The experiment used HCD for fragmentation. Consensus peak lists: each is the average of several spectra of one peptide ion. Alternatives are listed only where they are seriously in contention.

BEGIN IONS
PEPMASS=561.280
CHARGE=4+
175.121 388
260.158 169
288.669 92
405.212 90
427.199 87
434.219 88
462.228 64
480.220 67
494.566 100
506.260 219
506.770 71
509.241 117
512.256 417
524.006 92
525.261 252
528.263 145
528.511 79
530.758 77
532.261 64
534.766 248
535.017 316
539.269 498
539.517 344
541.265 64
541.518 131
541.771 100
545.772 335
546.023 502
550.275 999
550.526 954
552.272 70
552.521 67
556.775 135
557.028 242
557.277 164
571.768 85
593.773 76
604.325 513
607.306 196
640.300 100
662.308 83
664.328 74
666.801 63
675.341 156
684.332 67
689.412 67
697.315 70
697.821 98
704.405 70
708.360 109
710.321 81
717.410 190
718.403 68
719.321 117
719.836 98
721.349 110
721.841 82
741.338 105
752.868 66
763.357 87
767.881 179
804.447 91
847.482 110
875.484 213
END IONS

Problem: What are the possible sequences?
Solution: YRNIGISAHIDAGKTTTTER, carrying a potassium ion in place of a proton (+37.956 Da) at an undetermined site
Confidence: 99%

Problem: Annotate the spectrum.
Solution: 175.121 (y1+), 405.212 (y3+), 434.219 (b3+), 480.220 (y13+++), 506.260 (y4+), 506.770 (b9++), 509.241 (y14+++), 512.256 (b14+++), 556.775 (p-H2O++++), 557.028 (p-NH3++++), 557.277 (p-NH3++++ isotope), 604.325 (b5+), 607.306 (y5+), 666.801 (b12-NH3++), 675.341 (b12++), 684.332 (y12++), 689.412 (a6+), 708.360 (y6+), 717.410 (b6+), 718.403 (b6+ isotope), 719.836 (y13++), 763.357 (y14++), 767.881 (b14++), 804.447 (b7+), 847.482 (a8+), 875.484 (b8+)

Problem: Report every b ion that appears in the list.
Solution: b3, b5, b6, b7, b8, b9, b12 and b14.

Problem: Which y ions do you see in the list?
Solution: y1, y3, y4, y5, y6, y12, y13 and y14.

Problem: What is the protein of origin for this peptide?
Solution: Elongation factor G (fusA, P0A6M8), residues 10 to 29.

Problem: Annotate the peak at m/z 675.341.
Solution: m/z 675.341: b12++, the first 12 residues (YRNIGISAHIDA), charge 2+.